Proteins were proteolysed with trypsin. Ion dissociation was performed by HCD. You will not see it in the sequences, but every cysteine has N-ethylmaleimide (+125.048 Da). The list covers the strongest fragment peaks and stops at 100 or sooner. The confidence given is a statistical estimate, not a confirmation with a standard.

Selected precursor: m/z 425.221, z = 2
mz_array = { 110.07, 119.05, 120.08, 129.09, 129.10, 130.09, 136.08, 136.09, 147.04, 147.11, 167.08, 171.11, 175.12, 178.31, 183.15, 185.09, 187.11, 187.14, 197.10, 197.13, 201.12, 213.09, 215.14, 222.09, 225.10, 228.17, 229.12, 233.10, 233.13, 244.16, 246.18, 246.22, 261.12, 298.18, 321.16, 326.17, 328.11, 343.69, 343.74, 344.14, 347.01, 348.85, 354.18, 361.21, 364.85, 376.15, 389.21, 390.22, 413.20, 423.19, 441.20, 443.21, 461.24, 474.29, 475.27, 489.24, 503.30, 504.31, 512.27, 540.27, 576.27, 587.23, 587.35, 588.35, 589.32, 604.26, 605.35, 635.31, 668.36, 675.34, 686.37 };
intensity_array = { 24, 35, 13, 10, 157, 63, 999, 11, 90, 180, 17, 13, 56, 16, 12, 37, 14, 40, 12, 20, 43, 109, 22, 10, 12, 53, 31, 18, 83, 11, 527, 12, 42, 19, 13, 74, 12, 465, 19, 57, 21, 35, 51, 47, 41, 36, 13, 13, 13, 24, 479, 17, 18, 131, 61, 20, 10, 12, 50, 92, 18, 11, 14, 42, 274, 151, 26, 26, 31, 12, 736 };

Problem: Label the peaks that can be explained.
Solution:
y1-18 129.10
y1-17 130.09
immonium Y 136.08
y1 147.11
int PD-28 185.09
int DL-28 201.12
int PD 213.09
y2-18 228.17
int DL 229.12
a2 233.13
y2 246.18
b2 261.12
int PDL 326.17
y6^2 343.69
int DLD 344.14
y3 361.21
b3 376.15
int PDLD 441.20
int DLDV 443.21
a4 461.24
b4 489.24
int PDLDV 540.27
a5 576.27
y5 589.32
b5 604.26
y6-18 668.36
y6 686.37

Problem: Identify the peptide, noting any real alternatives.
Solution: YPDLDVK, very strong

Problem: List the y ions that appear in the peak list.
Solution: y1, y2, y3, y5 and y6.

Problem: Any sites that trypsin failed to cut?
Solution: It has none.

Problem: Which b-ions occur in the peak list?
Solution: b2, b3, b4 and b5.

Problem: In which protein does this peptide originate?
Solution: SWIB complex BAF60b domain-containing protein (Rt10032_c07g3059, A0A511KFB1, Rhodotorula toruloides), residues 38 to 44 (shared; other genes: 2).